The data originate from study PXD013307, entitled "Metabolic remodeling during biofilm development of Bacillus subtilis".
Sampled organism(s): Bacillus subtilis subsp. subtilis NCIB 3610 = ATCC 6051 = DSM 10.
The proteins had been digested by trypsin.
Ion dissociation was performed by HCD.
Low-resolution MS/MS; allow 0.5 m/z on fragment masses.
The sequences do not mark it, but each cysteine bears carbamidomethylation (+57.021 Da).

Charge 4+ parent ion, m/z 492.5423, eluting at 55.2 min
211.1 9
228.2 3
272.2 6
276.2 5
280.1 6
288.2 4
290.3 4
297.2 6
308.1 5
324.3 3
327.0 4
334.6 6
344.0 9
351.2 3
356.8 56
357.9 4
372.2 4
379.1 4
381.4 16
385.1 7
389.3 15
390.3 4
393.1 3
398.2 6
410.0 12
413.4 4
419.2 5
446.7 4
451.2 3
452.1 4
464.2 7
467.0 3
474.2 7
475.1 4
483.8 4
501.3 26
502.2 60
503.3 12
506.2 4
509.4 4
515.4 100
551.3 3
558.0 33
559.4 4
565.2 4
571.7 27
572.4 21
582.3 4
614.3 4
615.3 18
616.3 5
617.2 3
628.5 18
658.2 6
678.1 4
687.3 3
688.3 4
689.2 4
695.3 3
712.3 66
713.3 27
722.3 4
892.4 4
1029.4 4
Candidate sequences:
- PTADSLHIGHLLPILTLR - 0.99
Modified residues: none
Formula: C90H151N25O24
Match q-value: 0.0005
From protein: Tyrosine--tRNA ligase 1 (tyrS1, P22326)
Protein positions: 40-57
Species: Bacillus subtilis
Peptide ends: one end was not made by the enzyme
Fragment annotation: b10^2 (515.4), y6 (712.3), y4 (502.2), y6^2 (356.8), y10-H2O^2 (558.0), y6+i (713.3), b11^2 (571.7), b12^2 (628.5), y5 (615.3), y3 (389.3), y4+i (503.3), y11-H2O^3 (410.0), b10^3 (344.0), b4 (385.1), y5+i (616.3), b9 (892.4), b10 (1029.4), y3+i (390.3), b9^2 (446.7), b7 (722.3), y2 (288.2)